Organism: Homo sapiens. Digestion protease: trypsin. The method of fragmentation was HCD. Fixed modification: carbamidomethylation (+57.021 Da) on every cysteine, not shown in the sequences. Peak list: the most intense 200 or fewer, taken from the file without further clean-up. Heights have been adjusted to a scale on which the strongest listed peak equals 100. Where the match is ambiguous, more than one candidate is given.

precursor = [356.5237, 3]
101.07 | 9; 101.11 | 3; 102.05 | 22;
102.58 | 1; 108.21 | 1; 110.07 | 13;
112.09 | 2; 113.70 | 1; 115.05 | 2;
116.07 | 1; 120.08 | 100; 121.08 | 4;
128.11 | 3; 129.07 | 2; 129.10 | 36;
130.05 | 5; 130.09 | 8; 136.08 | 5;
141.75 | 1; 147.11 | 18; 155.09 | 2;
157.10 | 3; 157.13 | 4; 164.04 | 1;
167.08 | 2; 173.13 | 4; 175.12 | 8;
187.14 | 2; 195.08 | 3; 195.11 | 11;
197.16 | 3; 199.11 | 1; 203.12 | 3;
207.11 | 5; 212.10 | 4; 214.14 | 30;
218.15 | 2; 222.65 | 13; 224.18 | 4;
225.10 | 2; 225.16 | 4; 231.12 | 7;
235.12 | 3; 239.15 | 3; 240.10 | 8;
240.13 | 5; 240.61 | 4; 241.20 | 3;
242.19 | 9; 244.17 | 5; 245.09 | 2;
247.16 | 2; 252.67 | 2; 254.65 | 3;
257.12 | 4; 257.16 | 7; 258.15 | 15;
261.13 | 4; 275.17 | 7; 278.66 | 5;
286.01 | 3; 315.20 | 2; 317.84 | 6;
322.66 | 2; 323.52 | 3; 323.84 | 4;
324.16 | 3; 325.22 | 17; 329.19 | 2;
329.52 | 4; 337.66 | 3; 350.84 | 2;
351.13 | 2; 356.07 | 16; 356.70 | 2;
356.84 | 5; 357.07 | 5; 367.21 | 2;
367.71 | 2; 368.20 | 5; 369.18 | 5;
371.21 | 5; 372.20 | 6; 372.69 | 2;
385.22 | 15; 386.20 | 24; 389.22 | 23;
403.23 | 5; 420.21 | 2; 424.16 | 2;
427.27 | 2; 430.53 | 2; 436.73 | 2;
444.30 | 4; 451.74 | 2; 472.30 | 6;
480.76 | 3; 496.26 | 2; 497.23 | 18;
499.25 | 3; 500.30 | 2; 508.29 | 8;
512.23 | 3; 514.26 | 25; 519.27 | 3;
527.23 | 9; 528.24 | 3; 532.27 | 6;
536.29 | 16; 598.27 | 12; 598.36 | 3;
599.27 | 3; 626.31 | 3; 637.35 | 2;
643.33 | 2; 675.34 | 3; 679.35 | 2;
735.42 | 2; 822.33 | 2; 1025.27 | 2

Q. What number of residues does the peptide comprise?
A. 8 residues long.

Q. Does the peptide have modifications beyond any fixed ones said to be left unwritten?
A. Yes, it is modified: oxidation on M3.

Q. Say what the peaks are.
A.
- 101.07: Imm-Q
- 101.11: a1
- 102.05: Imm-E
- 120.08: Imm-F
- 121.08: Imm-F isotope
- 129.10: y1-H2O
- 130.09: y1-NH3
- 147.11: y1
- 195.11: b3^2
- 224.18: b2-H2O
- 225.16: b2-NH3
- 242.19: b2
- 257.12: int. QQ
- 257.16: y2-H2O
- 258.15: y2-NH3
- 261.13: int. LM(+15.99)
- 275.17: y2
- 324.16: b5-H2O^2
- 325.22: b3-CH4SO
- 371.21: b3-H2O
- 372.20: b3-NH3
- 385.22: y3-H2O
- 386.20: y3-NH3
- 389.22: b3
- 403.23: y3
- 508.29: a4
- 514.26: y4-H2O
- 519.27: b4-NH3
- 532.27: y4
- 536.29: b4

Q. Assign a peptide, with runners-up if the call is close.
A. {"KLM(+15.99)FEQQK": "high"}

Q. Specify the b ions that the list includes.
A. b2, b3 and b4.

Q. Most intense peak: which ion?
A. m/z 120.08 is assigned as Imm-F, that is, the immonium ion of phenylalanine.